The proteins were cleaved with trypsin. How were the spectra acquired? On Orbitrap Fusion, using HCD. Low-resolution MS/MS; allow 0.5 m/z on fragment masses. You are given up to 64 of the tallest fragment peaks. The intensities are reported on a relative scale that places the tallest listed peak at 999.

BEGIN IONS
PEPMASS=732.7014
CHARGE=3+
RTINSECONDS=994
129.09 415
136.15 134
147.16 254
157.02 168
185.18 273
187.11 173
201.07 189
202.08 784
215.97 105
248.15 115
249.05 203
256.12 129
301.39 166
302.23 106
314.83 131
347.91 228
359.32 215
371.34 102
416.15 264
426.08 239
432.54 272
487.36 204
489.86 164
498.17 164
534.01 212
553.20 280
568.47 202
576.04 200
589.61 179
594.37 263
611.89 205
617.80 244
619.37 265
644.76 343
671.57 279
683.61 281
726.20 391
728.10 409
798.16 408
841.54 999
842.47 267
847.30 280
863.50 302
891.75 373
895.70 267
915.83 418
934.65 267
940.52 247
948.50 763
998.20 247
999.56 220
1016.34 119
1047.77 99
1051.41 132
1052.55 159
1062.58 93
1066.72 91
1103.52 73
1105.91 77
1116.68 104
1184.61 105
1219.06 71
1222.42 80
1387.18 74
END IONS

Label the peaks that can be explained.
y(7) 863.50, y(7)^2 432.54, y(8)^2 +D 489.86, y(10)^2 +DE 611.89, y(12)^2 +VE 726.20, y(14)^2 +SG 798.16, y(15)^2 +S 841.54, y(16)^3 +V 594.37, y(17)^2 +D 948.50, y(18)^2 +V 998.20, b(2) +SN 202.08, b(4) +VD 416.15, y(1)-H2O 157.02, b(5)-NH3 498.17

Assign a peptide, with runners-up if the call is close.
SNVDVSSGVEDEDPKRPLPR 0.99

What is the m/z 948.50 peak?
The peak at m/z 948.50 belongs to y(17)^2, i.e. the last 17 residues (DVSSGVEDEDPKRPLPR), charge 2+.

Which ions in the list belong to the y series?
y7, y8, y10, y12, y14, y15, y16, y17 and y18.